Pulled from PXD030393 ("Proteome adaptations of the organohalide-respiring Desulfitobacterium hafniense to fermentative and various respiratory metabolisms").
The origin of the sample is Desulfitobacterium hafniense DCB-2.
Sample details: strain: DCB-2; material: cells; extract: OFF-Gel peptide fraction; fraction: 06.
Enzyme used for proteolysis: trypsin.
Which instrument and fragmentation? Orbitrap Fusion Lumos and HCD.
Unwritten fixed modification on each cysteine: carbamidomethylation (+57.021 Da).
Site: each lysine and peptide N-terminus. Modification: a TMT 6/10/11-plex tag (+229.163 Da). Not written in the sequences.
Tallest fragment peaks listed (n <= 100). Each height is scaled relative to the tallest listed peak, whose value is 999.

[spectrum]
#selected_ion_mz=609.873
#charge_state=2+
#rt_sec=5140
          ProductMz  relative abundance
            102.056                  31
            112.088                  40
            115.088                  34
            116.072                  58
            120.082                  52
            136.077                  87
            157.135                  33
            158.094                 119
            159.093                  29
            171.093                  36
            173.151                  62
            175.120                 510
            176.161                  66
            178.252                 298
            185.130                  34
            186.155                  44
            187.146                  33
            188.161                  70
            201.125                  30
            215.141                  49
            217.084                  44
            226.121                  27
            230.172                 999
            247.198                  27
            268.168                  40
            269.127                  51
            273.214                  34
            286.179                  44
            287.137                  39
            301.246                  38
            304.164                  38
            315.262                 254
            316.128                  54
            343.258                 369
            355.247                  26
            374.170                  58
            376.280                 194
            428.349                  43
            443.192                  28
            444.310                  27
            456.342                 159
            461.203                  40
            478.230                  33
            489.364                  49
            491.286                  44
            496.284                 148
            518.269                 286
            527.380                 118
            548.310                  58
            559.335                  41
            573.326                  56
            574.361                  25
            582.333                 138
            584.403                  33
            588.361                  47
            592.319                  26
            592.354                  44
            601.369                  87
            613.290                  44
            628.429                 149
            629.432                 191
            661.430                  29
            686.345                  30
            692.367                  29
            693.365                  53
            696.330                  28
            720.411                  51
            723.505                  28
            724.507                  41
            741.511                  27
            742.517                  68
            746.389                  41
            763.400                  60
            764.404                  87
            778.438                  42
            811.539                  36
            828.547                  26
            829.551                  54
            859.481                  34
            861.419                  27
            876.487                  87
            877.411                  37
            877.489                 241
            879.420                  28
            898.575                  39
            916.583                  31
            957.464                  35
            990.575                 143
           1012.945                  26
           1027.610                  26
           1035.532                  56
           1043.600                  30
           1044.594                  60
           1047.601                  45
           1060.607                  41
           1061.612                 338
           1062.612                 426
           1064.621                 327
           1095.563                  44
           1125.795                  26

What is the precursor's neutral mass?
Mass (neutral) 1217.731 Da, computed as (m/z − 1.00728) × 2.

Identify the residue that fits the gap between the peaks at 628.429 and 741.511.
That is a gap of 113.082, so it matches leucine or isoleucine (L/I) (residue mass 113.084).

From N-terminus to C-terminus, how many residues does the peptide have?
Residues: 9.

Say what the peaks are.
175.120	y1
304.164	y2
478.230	y4
692.367	y6
763.400	y7
876.487	y8
343.258	b1
456.342	b2
527.380	b3
628.429	b4
741.511	b5
828.547	b6
158.094	y1-NH3
287.137	y2-NH3
374.170	y3-NH3
461.203	y4-NH3
723.505	b5-H2O
315.262	a1
428.349	a2
268.168	internal LAT-H2O
286.179	internal LAT
102.056	Imm-E
112.088	Imm-R-NH3
230.172	tag ion

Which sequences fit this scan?
LLATISSER (very strong)

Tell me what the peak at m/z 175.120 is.
At m/z 175.120: y1, corresponding to the last residue (R), charge 1+.